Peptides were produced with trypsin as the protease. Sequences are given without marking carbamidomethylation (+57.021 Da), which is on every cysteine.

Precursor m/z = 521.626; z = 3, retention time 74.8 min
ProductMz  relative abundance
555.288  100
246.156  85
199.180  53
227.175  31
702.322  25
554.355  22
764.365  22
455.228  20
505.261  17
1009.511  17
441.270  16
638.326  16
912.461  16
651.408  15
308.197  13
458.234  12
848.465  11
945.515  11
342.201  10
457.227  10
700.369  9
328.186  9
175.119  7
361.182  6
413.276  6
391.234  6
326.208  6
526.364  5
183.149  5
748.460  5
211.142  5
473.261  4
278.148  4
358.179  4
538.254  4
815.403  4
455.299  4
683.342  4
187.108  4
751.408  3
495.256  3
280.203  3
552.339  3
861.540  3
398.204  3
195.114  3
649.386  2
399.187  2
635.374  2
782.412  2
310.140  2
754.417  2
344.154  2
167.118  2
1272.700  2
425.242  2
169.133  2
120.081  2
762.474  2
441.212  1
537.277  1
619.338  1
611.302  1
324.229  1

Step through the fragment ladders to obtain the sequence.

The precursor m/z of 521.626 at charge 3+ translates to a neutral mass of 1561.856 Da.

y series, C-terminal residue first, counted from water plus a proton (19.018):
y1 175.119: +156.101 = R
y2 246.156: +71.037 = A
y3 361.182: +115.026 = D
y4 458.234: +97.052 = P
y5 555.288: +97.054 = P
y6 702.322: +147.034 = M(+15.99)
y7 815.403: +113.081 = L/I
y8 912.461: +97.058 = P
y9 1009.511: +97.050 = P
End of the y ladder to MH+: 553.35 = a stretch that the mass alone does not identify

From the N-terminus, the b series, with one proton (1.007) as its origin:
b2 227.175: +226.168 = tentatively L/I + L/I
b? 554.355: +327.180 = a stretch that the mass alone does not identify
b? 651.408: +97.053 = P
b? 748.460: +97.052 = P
b? 861.540: +113.080 = L/I

The steps fix [gap 226.168][gap 327.180]PPLM(ox)PPDAR, where a mass stands for residues that they leave open. Each L may be isoleucine.

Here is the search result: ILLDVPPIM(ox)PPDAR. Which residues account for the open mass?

The gap of 226.168 is IL, calculated 226.168.
The gap of 327.180 is LDV, calculated 327.179.
The peptide's calculated mass is 1561.854 Da.

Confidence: firm, 99%
Marked peaks: internal PP-28 167.12, y1 175.12, internal PI-28 183.15, internal PP 195.11, a2 199.18, internal PI 211.14, b2 227.18, y2 246.16, y5^2+ 278.15, internal PPI 308.20, internal PPD 310.14, internal LDV 328.19, internal LLD 342.20, y3-17 344.15, internal PIM(ox) 358.18, y3 361.18, internal LDVP 425.24, y4-17 441.21, internal LLDV 441.27, internal PPIM(ox) 455.23, y4 458.23, y9-64^2+ 473.26, y9^2+ 505.26, y5-18 537.28, b5 554.36, y5 555.29, y6-64 638.33, b6 651.41, y6 702.32, b7 748.46, y7-64 751.41, y7 815.40, y8-64 848.47, b8 861.54, y8 912.46, y9-64 945.52, y9 1009.51, y12-64 1272.70